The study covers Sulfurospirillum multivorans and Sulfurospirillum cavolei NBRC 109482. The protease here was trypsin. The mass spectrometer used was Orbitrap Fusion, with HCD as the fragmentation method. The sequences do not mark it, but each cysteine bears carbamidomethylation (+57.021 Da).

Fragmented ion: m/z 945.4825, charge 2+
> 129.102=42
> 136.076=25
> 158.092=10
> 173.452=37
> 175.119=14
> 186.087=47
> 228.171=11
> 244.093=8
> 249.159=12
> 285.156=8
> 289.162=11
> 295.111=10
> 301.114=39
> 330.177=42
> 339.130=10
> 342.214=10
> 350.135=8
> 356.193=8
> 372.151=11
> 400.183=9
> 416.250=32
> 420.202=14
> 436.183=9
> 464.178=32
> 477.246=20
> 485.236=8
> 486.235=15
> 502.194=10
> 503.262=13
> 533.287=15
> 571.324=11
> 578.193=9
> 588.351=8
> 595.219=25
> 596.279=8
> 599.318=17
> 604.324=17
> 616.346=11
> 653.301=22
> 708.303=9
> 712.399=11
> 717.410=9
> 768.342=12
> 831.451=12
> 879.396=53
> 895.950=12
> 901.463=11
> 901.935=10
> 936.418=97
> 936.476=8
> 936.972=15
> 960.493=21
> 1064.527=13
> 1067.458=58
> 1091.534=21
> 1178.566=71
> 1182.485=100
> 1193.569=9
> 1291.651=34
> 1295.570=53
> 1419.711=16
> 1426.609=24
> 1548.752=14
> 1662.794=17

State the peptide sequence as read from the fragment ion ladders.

The 2+ precursor at m/z 945.4825 corresponds to a neutral mass of 1888.950 Da.

The y-ion series, read from the C-terminus, with a start of 19.018 (water plus a proton):
y1 175.119: +156.101 = R
y3 420.202: +245.083 = a gap that could be M + N
y4 533.287: +113.085 = L/I
y5 604.324: +71.037 = A
y6 717.410: +113.086 = L/I
y7 831.451: +114.041 = N
y8 960.493: +129.042 = E
y9 1091.534: +131.041 = M
y10 1178.566: +87.032 = S
y11 1291.651: +113.085 = L/I
y12 1419.711: +128.060 = Q
y13 1548.752: +129.041 = E
y14 1662.794: +114.042 = N
Interval from the last y ion to the full peptide (MH+): 227.16 = a gap that could be K + V

Series: b; read from: N-terminus; start: a proton (1.007):
b2 228.171: +227.164 = a gap that could be K + V
b3 342.214: +114.043 = N
b5 599.318: +257.104 = a gap that could be A + W, or E + Q
b6 712.399: +113.081 = L/I

The steps fix <gap 227.164>NEQLSMENLAL<gap 245.083>R, where a mass stands for residues that they leave open. L is written for L/I.

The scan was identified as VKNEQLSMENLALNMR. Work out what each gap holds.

- VK: calculated 227.163, observed 227.164
- NM: calculated 245.083, observed 245.083
Its calculated mass is 1888.950 Da, and the precursor gives 1888.950.

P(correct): 99%
Peak labels: 158.092 = y1-NH3, 175.119 = y1, 228.171 = b2, 342.214 = b3, 372.151 = internal NEQ, 420.202 = y3, 485.236 = internal NEQL, 533.287 = y4, 571.324 = a5, 599.318 = b5, 604.324 = y5, 712.399 = b6, 717.410 = y6, 831.451 = y7, 895.950 = y15++, 936.476 = p-H2O++, 936.972 = p-NH3++, 960.493 = y8, 1091.534 = y9, 1178.566 = y10, 1291.651 = y11, 1419.711 = y12, 1548.752 = y13, 1662.794 = y14
Another precursor seems to contribute: NADYMIDMGPEGGSYGGR [z=2] - 186.087 = b2, 289.162 = y3, 301.114 = b3, 464.178 = b4, 595.219 = b5, 596.279 = y6, 653.301 = y7, 708.303 = b6, 879.396 = y9, 936.418 = y10, 1067.458 = y11, 1182.485 = y12, 1295.570 = y13, 1426.609 = y14